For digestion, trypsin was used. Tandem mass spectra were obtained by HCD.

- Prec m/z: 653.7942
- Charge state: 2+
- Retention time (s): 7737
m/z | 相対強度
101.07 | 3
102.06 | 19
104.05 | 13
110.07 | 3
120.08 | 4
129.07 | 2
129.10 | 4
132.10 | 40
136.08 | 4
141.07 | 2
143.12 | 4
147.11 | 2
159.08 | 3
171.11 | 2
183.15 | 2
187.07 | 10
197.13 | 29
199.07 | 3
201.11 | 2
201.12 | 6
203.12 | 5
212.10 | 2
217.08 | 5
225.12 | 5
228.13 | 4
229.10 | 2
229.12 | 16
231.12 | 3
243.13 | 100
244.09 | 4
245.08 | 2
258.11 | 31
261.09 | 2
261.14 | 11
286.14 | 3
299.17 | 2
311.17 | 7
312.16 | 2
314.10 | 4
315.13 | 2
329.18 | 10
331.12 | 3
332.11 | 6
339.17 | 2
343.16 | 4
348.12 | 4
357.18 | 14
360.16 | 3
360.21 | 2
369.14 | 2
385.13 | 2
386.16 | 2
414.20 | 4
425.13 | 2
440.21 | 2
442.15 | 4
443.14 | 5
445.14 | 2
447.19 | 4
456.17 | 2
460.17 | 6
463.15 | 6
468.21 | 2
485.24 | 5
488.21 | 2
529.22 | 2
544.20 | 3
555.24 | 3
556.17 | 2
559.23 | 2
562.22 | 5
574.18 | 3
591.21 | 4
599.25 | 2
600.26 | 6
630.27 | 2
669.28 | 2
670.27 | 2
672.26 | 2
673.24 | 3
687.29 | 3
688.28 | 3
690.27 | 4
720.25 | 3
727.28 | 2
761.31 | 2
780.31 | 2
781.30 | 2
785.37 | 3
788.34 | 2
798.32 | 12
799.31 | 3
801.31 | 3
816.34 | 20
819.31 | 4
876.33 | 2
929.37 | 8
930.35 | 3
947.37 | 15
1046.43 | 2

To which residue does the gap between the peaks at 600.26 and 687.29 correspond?
The difference is 87.03, which corresponds to serine (S), residue mass 87.03.

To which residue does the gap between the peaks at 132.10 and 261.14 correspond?
The step is 129.04; glutamate (E) has residue mass 129.04 and matches it.

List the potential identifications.
- ADAVQDSEMVEL | 0.99

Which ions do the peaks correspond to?
mz,ion
101.07,Q immonium
102.06,E immonium
104.05,M immonium
132.10,y1+
143.12,int. AV-CO
159.08,a2+
171.11,int. AV
187.07,b2+
199.07,int. SE-H2O
201.12,int. VE-CO
203.12,int. MV-CO
217.08,int. SE
228.13,int. VQ
229.12,int. VE
231.12,int. MV
243.13,y2-H2O+
244.09,int. QD
258.11,b3+
261.09,int. EM
261.14,y2+
286.14,int. DAV
299.17,int. AVQ
314.10,int. DSE-H2O
329.18,a4+
331.12,int. QDS
332.11,int. DSE
339.17,b4-H2O+
343.16,int. VQD
348.12,int. SEM
357.18,b4+
360.16,int. EMV
360.21,y3+
414.20,int. DAVQ
447.19,int. SEMV
460.17,int. QDSE
463.15,int. DSEM
468.21,b5-NH3+
485.24,b5+
600.26,b6+
669.28,b7-H2O+
670.27,b7-NH3+
687.29,b7+
788.34,a8+
798.32,b8-H2O+
799.31,b8-NH3+
816.34,b8+
929.37,b9-H2O+
930.35,b9-NH3+
947.37,b9+